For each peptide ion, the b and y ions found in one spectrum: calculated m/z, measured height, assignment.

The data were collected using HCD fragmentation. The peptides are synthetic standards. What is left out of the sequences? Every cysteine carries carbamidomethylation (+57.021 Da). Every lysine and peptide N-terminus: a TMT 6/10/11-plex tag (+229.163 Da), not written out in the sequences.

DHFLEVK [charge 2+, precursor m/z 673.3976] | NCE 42
m/z 345.197 intensité 100 b1
m/z 376.276 intensité 53 y1
m/z 475.344 intensité 33 y2
m/z 482.256 intensité 66 b2
m/z 604.387 intensité 24 y3
m/z 629.324 intensité 45 b3
m/z 717.471 intensité 23 y4
m/z 742.409 intensité 17 b4
m/z 864.539 intensité 11 y5
m/z 871.451 intensité 22 b5
m/z 970.520 intensité 3 b6
m/z 1001.598 intensité 6 y6

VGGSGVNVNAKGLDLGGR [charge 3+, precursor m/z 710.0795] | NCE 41
m/z 175.119 intensité 18 y1
m/z 232.140 intensité 3 y2
m/z 289.162 intensité 9 y3
m/z 329.239 intensité 19 b1
m/z 386.260 intensité 6 b2
m/z 402.246 intensité 100 y4
m/z 443.282 intensité 6 b3
m/z 517.273 intensité 6 y5
m/z 522.822 intensité 2 y8(2+)
m/z 530.314 intensité 7 b4
m/z 558.340 intensité 4 y9(2+)
m/z 587.335 intensité 26 b5
m/z 615.362 intensité 4 y10(2+)
m/z 630.357 intensité 2 y6
m/z 664.896 intensité 3 y11(2+)
m/z 686.403 intensité 14 b6
m/z 687.378 intensité 12 y7
m/z 721.430 intensité 4 b11(2+)
m/z 721.917 intensité 4 y12(2+)
m/z 749.941 intensité 3 b12(2+)
m/z 771.452 intensité 1 y13(2+)
m/z 800.446 intensité 18 b7
m/z 806.483 intensité 2 b13(2+)
m/z 863.996 intensité 12 b14(2+)
m/z 871.989 intensité 2 y16(2+)
m/z 899.515 intensité 5 b8
m/z 900.500 intensité 9 y17(2+)
m/z 977.560 intensité 4 b17(2+)
m/z 1013.558 intensité 4 b9
m/z 1044.636 intensité 2 y8
m/z 1084.595 intensité 2 b10
m/z 1115.673 intensité 2 y9
m/z 1229.716 intensité 3 y10
m/z 1442.828 intensité 2 y12

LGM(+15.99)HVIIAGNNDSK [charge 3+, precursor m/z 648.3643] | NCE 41
m/z 342.689 intensité 100 b4(2+)
m/z 343.254 intensité 2 b1
m/z 376.276 intensité 16 y1
m/z 392.223 intensité 40 b5(2+)
m/z 400.276 intensité 13 b2
m/z 448.765 intensité 8 b6(2+)
m/z 463.308 intensité 45 y2
m/z 505.307 intensité 1 b7(2+)
m/z 547.311 intensité 41 b3
m/z 578.335 intensité 10 y3
m/z 684.370 intensité 42 b4
m/z 692.378 intensité 7 y4
m/z 783.438 intensité 6 b5
m/z 806.421 intensité 5 y5
m/z 863.442 intensité 17 y6
m/z 896.523 intensité 2 b6
m/z 934.479 intensité 18 y7
m/z 1047.563 intensité 6 y8
m/z 1160.647 intensité 3 y9

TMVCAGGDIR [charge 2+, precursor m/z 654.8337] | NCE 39
m/z 175.119 intensité 21 y1
m/z 288.203 intensité 100 y2
m/z 331.218 intensité 12 b1
m/z 462.258 intensité 11 b2
m/z 561.327 intensité 8 b3
m/z 588.310 intensité 1 y6
m/z 721.357 intensité 3 b4
m/z 748.341 intensité 1 y7
m/z 792.395 intensité 1 b5
m/z 849.416 intensité 2 b6
m/z 906.438 intensité 1 b7
m/z 978.450 intensité 1 y9
m/z 1021.464 intensité 4 b8

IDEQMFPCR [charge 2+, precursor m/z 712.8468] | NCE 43
m/z 175.119 intensité 98 y1
m/z 335.150 intensité 9 y2
m/z 343.254 intensité 36 b1
m/z 432.202 intensité 54 y3
m/z 458.281 intensité 100 b2
m/z 579.271 intensité 18 y4
m/z 587.324 intensité 73 b3
m/z 710.311 intensité 9 y5
m/z 715.382 intensité 100 b4
m/z 838.370 intensité 13 y6
m/z 846.423 intensité 41 b5
m/z 967.412 intensité 26 y7
m/z 993.491 intensité 4 b6
m/z 1082.439 intensité 9 y8